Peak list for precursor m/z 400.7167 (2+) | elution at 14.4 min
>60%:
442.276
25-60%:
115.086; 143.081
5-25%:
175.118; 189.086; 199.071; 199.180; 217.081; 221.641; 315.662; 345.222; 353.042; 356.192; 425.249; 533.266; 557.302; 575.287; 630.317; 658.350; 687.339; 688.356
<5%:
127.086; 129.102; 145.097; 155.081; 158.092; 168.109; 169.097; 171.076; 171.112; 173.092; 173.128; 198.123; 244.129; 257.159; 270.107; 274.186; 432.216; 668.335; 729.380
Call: AATDPAVR [99%]
PTMs: none
Molecular formula: C33H57N11O12
Monoisotopic mass: 799.4188 Da
Mass error: +0.0 ppm
Explained intensity: 74%
Bonds covered: 7 of 7
Order not shown by the fragments: none
Ion assignments: 115.086 [a2], 143.081 [b2], 145.097 [internal AT-CO], 155.081 [internal AT-H2O], 158.092 [y1-NH3], 169.097 [internal PA], 171.112 [internal AV], 173.092 [internal AT], 175.118 [y1], 189.086 [internal TD-CO], 199.071 [internal TD-H2O], 217.081 [internal TD], 221.641 [y4^2], 244.129 [b3], 257.159 [y2-NH3], 274.186 [y2], 345.222 [y3], 356.192 [y7-H2O^2], 425.249 [y4-NH3], 442.276 [y4], 557.302 [y5], 658.350 [y6], 729.380 [y7]

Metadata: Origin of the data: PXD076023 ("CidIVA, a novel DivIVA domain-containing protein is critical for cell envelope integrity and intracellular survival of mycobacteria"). Conditions of this sample: organism: Mycobacterium smegmatis; material: cell lysate immunoprecipitate; treatment: anti-FLAG pull-down; time: 12 h growth. Enzyme used for proteolysis: trypsin. Data were collected with HCD fragmentation on orbitrap.